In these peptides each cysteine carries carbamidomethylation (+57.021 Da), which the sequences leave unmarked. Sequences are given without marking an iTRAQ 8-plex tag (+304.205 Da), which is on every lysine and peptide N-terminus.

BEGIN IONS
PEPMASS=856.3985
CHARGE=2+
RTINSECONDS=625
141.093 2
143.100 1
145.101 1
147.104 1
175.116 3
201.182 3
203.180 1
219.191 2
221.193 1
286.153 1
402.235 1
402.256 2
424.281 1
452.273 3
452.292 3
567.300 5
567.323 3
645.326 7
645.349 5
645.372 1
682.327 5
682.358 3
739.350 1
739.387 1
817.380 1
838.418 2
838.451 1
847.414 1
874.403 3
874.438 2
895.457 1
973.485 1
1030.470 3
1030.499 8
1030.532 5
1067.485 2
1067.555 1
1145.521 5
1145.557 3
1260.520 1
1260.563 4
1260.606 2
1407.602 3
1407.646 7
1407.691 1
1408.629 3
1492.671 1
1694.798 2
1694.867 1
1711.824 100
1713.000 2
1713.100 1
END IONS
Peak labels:
175.116,y1 +R
402.235,y3 +VQ
645.326,y5 +NE
817.380,y7 +GD
874.403,y8 +G
973.485,y9 +V
1030.499,y10 +G
1145.521,y11 +D
1260.563,y12 +D
452.273,b1 +F
567.300,b2 +D
682.327,b3 +D
739.350,b4 +G
838.418,b5 +V
895.457,b6 +G
1067.485,b8 +GD
286.153,y2-NH3
424.281,a1
847.414,p-H2O 2+
Assignment: FDDGVGGDNEVQR, probability 0.99
Mods: only the fixed ones; Elemental formula: C64[13C]7H110N21[15N]O27; Theoretical neutral mass: 1710.8116 Da; Mass error: -17.0 ppm; Bonds covered: 9 of 12; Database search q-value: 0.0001; Residues the ladder does not order: G7-D8, N9-E10, V11-Q12

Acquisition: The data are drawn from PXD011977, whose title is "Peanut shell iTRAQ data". Sample from Arachis hypogaea. Recorded for this sample: run type: fraction series; material: shell; extract: high-pH reversed-phase peptide fraction; itraq channels: mixed treatment conditions. Peptides were generated by digestion with trypsin. The mass spectrometer was TripleTOF 5600.